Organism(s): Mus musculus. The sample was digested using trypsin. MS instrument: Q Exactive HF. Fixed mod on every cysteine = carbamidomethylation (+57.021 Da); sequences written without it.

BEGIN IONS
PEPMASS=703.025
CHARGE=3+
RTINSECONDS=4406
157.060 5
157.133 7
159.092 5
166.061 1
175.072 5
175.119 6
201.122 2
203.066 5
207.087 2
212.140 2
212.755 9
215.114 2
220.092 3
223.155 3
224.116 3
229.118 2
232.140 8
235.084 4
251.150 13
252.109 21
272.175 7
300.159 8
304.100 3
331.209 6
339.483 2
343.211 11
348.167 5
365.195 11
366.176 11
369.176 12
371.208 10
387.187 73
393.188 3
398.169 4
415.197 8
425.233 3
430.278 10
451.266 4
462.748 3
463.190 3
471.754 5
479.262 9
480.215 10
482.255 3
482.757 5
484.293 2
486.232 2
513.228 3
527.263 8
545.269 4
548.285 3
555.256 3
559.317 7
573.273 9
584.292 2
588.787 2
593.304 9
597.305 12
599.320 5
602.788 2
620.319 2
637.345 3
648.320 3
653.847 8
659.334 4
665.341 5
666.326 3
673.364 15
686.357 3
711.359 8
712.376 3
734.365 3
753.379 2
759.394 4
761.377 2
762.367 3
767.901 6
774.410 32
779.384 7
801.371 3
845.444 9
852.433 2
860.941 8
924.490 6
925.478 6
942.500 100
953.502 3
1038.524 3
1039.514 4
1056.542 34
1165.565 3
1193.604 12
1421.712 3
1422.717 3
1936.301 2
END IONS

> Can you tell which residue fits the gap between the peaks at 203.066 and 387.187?
The match is lysine (K) with propionylation: gap 184.121, residue mass 184.121.

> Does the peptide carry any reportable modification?
Yes. Present: propionylation on K3.

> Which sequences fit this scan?
SDK[Propionyl]WIDIHNPATNEVVGR
Conf.: fairly confident

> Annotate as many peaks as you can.
y(9): 942.500
b(3): 387.187
y(10): 1056.542
y(7): 774.410
int(HN): 252.109
y(6): 673.364
int(IH): 251.150
y(11): 1193.604
y(11)^2: 597.305
b(3)-H2O: 369.176
int(DIH): 366.176
int(K[Propionyl]W-CO): 343.211
int(IHN): 365.195
y(4): 430.278
int(K[Propionyl]W): 371.208
y(8): 845.444
int(IDIH): 479.262
y(2): 232.140
y(15)^2: 860.941
y(13)^2: 711.359
int(WID): 415.197
y(12)^2: 653.847
y(5): 559.317
y(14)^2: 767.901
y(1): 175.119
y(9)-H2O: 924.490
y(3): 331.209
y(9)-NH3: 925.478
b(2): 203.066
imm. W: 159.092
int(DK[Propionyl]WI): 599.320
a(2): 175.072
y(9)^2: 471.754
y(14)-NH3^2: 759.394
y(10)-NH3: 1039.514
y(9)-H2O^2: 462.748
b(4)-H2O: 555.256
b(9): 1165.565
int(IH-CO): 223.155
y(13) isotope: 1422.717
y(13): 1421.712
y(10)-H2O: 1038.524
int(HN-CO): 224.116
int(PATNE): 513.228
b(6): 801.371
y(15)-NH3^2: 852.433
int(K[Propionyl]WI): 484.293
int(DK[Propionyl]W): 486.232
y(11)-NH3^2: 588.787
int(ID): 229.118
y(2)-NH3: 215.114
int(ID-CO): 201.122

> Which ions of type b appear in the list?
b2, b3, b6 and b9.